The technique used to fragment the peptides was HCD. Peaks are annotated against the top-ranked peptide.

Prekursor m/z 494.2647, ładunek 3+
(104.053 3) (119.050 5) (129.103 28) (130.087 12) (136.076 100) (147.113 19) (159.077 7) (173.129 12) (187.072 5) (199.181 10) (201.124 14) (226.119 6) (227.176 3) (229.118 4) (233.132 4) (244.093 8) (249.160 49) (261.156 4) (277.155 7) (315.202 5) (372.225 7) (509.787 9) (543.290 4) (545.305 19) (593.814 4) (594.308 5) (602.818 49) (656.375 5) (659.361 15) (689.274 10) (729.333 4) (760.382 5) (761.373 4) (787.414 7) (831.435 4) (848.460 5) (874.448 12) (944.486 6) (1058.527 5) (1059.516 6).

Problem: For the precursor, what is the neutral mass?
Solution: (m/z − 1.00728) × 3 = 1479.772 Da.

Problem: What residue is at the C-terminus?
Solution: K = lysine.

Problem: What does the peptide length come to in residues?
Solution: Residues: 14.

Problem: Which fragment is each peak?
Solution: y1 147.113; y2 261.156; y8 848.460; y10^2 509.787; y11^2 545.305; y12^2 602.818; y13^2 659.361; b2 277.155; y1-H2O 129.103; y1-NH3 130.087; y8-NH3 831.435; y12-H2O^2 593.814; y12-NH3^2 594.308; b9-NH3 944.486; a2 249.160; internal-TG 159.077; internal-DA 187.072; internal-LD-CO 201.124; internal-LD 229.118; internal-DAG 244.093; imm(Y) 136.076

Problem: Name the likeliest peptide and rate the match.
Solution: YLDAGLARTTTGNK - firm, 99%

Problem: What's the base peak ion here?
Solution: The peak at m/z 136.076 is imm(Y): the immonium ion of tyrosine.